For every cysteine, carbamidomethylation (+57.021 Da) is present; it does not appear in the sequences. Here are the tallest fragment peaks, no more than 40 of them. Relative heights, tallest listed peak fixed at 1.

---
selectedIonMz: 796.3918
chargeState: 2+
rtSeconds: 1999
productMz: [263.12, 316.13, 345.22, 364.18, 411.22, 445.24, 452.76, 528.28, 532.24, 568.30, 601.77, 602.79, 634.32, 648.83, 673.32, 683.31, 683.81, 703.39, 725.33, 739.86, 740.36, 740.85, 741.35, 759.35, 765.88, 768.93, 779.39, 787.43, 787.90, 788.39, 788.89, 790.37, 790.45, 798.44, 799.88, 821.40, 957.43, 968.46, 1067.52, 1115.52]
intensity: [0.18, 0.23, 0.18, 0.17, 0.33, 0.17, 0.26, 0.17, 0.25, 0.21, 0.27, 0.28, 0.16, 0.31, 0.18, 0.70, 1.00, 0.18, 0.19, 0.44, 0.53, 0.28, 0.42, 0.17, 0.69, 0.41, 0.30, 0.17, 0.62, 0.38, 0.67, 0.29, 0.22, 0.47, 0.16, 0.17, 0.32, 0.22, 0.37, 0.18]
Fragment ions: {"y3": 411.22, "y5": 673.32, "y7": 957.43, "y9": 1115.52, "y10++": 601.77, "y11++": 683.31, "y12++": 739.86, "y11++ M+1": 683.81, "y12++ M+1": 740.36}
Putative peptide: ILYSGTHFFDYTK
Chance of being right: 0.99
Not ruled out: none
Modified residues: none
Formula: C77H106N16O21
Error: -1.8 ppm
Bond coverage: 7 of 12
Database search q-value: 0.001
Precursor neutral mass: 1590.769 Da
Order not fixed by the main ion series: G5-T6, H7-F8, F9-D10, Y11-K13

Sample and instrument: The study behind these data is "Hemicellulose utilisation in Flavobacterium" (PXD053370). The sample comes from Flavobacterium sp. F52. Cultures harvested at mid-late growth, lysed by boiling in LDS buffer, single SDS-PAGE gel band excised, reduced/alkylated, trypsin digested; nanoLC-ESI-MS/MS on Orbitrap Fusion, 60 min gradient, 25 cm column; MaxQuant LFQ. Sample conditions: strain: DSM2064 (UW101); material: whole cells; medium: minimal A medium with glucose. Protease used: trypsin. The mass spectrometer used for acquisition was Orbitrap Fusion.